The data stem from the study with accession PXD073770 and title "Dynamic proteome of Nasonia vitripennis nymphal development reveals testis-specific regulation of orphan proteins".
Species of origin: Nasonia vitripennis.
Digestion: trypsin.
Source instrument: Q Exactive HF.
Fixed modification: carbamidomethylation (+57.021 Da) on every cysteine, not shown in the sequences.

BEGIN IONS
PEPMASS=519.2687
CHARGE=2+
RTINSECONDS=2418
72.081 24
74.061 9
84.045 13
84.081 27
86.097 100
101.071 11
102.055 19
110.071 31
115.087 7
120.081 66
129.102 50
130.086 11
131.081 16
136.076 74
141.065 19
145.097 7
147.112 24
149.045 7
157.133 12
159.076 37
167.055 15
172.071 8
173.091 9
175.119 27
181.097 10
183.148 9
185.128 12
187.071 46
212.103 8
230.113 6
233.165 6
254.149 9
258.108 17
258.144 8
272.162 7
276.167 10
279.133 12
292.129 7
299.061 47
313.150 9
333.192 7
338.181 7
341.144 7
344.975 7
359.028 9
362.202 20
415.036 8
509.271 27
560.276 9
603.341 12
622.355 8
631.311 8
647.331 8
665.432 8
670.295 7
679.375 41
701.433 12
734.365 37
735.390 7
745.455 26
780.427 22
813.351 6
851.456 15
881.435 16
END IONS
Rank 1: ADATGIFSQK
Confidence in the match: confident
Also possible: none
Formula: C45H72N12O16
Calculated monoisotopic mass: 1036.5189 Da
Mass error: +3.8 ppm
Intensity explained: 49%
Cleavages seen: 7 of 9
From protein: aralkylamine N-acetyltransferase (100117960, A0A7M7GCH0)
Neutral mass: 1036.523 Da
Peak assignments:
m/z 74.061: immonium T
m/z 84.045: immonium Q-NH3
m/z 84.081: immonium K-NH3
m/z 86.097: immonium L/I
m/z 101.071: immonium Q
m/z 120.081: immonium F
m/z 129.102: y1-H2O
m/z 130.086: y1-NH3
m/z 147.112: y1
m/z 159.076: a2
m/z 187.071: b2
m/z 230.113: a3
m/z 254.149: int(TGI-H2O)
m/z 258.108: b3
m/z 258.144: y2-NH3
m/z 272.162: int(TGI)
m/z 341.144: b4-H2O
m/z 362.202: y3
m/z 509.271: y4
m/z 622.355: y5
m/z 679.375: y6
m/z 780.427: y7
m/z 851.456: y8